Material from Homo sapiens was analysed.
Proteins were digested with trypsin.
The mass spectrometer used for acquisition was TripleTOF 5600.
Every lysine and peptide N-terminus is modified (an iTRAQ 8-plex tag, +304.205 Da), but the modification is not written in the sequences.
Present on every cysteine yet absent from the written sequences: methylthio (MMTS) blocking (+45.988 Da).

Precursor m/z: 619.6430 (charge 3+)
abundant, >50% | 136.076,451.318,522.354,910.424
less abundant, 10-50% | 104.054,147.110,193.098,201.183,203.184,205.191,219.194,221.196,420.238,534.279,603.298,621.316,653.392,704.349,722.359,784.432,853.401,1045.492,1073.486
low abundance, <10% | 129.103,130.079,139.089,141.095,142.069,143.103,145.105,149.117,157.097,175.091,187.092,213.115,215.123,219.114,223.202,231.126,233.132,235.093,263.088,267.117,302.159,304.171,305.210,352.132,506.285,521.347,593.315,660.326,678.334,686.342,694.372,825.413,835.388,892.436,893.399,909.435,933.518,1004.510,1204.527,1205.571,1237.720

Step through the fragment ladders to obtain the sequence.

The precursor ion (m/z 619.6430, charge 3+) has a neutral mass of 1855.907 Da.

y series, read from the C-terminus, beginning at water plus a proton (19.018):
y1 451.318: +432.300 = K(+304.21)
y2 522.354: +71.036 = A
y3 653.392: +131.038 = M
y4 784.432: +131.040 = M
y6 1004.510: +220.078 = tentatively G + Y, order unknown
Last y ion to whole peptide (MH+): 852.40 = residues not identified by this step

b series | from N-terminus | start H+ (1.007):
b1 420.238: +419.231 = D with the terminal +304.21
b2 534.279: +114.041 = N
b3 621.316: +87.037 = S
b4 722.359: +101.043 = T
b5 853.401: +131.042 = M
b6 910.424: +57.023 = G
b7 1073.486: +163.062 = Y
b8 1204.527: +131.041 = M
What remains between the final b ion and the whole peptide (MH+, less water)? 634.38 = residues not identified by this step

Record: peptide DNSTMGYMMAK, matched; mass 1855.909 Da, calculated.

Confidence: 0.99
Ion assignments: 451.318 (y1); 522.354 (y2); 653.392 (y3); 784.432 (y4); 1004.510 (y6); 420.238 (b1); 534.279 (b2); 621.316 (b3); 722.359 (b4); 853.401 (b5); 910.424 (b6); 1073.486 (b7); 1204.527 (b8); 603.298 (b3-H2O); 704.349 (b4-H2O); 835.388 (b5-H2O); 893.399 (b6-NH3); 506.285 (a2); 593.315 (a3); 1045.492 (a7); 235.093 (int. MM-CO); 263.088 (int. MM); 352.132 (int. MGY); 104.054 (imm(M)); 136.076 (imm(Y)); 305.210 (intact tag)